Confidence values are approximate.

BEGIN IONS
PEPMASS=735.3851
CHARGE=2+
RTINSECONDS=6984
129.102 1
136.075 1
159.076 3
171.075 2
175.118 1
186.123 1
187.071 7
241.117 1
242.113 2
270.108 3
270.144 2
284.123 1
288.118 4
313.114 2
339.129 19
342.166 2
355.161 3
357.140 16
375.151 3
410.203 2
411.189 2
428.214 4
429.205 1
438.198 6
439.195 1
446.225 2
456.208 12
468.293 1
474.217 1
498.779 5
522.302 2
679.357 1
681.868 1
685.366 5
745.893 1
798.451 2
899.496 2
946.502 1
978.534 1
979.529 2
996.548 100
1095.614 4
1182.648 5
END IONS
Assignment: DATSVPTIYALYR (prob. 99%)
Modifications: none
Formula: C67H104N16O21
Bonds covered: 9 of 12
From protein: Glutamate synthase-related protein (WMQ36_09415, A0ABV1D7V6)
Position in protein: 357-369
Neutral mass: 1468.756 Da
Order taken from the database: D1-A2, A10-Y12
Peak labels:
mz,ion
996.55,y(8)
357.14,b(4)-H2O
456.21,b(5)-H2O
187.07,b(2)
498.78,y(8)++
685.37,y(5)
1182.65,y(10)
288.12,b(3)
1095.61,y(9)
270.11,b(3)-H2O
159.08,a(2)
375.15,b(4)
798.45,y(6)
979.53,y(8)-NH3
899.50,y(7)
446.23,a(5)
522.30,y(4)
978.53,y(8)-H2O
175.12,y(1)
474.22,b(5)
136.08,immonium Y

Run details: Conditions of this sample: material: cell lysate; treatment: vehicle (DMSO); time: 4 h. Proteins were cut into peptides with trypsin. Analysis was carried out on Orbitrap Fusion.